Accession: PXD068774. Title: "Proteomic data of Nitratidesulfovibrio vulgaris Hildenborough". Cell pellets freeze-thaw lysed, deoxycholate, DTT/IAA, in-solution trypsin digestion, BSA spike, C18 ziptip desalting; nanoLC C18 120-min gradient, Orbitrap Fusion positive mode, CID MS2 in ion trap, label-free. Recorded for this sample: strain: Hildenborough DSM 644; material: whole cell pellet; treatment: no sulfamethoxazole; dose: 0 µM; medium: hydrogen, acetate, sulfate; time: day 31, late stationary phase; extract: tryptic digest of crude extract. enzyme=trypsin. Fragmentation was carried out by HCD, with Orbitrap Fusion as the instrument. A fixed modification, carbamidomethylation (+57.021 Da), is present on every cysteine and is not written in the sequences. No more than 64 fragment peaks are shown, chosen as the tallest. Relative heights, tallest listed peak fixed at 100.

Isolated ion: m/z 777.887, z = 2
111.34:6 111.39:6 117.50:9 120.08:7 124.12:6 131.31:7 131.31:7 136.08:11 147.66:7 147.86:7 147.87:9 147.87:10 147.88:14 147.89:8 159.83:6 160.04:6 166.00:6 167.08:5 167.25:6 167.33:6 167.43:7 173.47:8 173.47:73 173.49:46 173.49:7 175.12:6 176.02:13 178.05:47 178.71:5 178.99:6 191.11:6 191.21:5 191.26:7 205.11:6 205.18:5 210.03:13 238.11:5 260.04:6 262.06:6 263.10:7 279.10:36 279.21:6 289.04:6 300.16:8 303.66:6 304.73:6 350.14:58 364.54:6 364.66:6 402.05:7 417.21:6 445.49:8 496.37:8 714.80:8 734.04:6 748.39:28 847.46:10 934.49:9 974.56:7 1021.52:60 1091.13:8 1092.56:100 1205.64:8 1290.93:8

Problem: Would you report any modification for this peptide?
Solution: No, nothing to report.

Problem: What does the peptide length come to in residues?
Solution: 14 residues in total.

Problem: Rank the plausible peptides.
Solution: YDAIASSVTITEER [firm]

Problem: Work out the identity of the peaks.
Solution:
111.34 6 unknown
111.39 6 unknown
117.50 9 unknown
120.08 7 unknown
124.12 6 unknown
131.31 7 unknown
131.31 7 unknown
136.08 11 imm. Y
147.66 7 unknown
147.86 7 unknown
147.87 9 unknown
147.87 10 unknown
147.88 14 unknown
147.89 8 unknown
159.83 6 unknown
160.04 6 unknown
166.00 6 unknown
167.08 5 unknown
167.25 6 unknown
167.33 6 unknown
167.43 7 unknown
173.47 8 unknown
173.47 73 unknown
173.49 46 unknown
173.49 7 unknown
175.12 6 y1
176.02 13 unknown
178.05 47 unknown
178.71 5 unknown
178.99 6 unknown
191.11 6 unknown
191.21 5 unknown
191.26 7 unknown
205.11 6 unknown
205.18 5 unknown
210.03 13 unknown
238.11 5 unknown
260.04 6 unknown
262.06 6 unknown
263.10 7 unknown
279.10 36 b2
279.21 6 unknown
289.04 6 unknown
300.16 8 int(DAI)
303.66 6 unknown
304.73 6 unknown
350.14 58 b3
364.54 6 unknown
364.66 6 unknown
402.05 7 unknown
417.21 6 unknown
445.49 8 unknown
496.37 8 unknown
714.80 8 unknown
734.04 6 unknown
748.39 28 y6
847.46 10 y7
934.49 9 y8
974.56 7 unknown
1021.52 60 b10
1091.13 8 unknown
1092.56 100 y10
1205.64 8 y11
1290.93 8 unknown

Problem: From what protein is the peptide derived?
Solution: Amino acid ABC transporter, periplasmic amino acid-binding protein (DVU_1238, Q72CP5), residues 83 to 96.

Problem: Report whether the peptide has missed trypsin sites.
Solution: It has none.

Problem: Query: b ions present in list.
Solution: b2, b3 and b10.

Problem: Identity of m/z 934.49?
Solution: The m/z 934.49 peak is y8, meaning the last 8 residues (SVTITEER), charge 1+.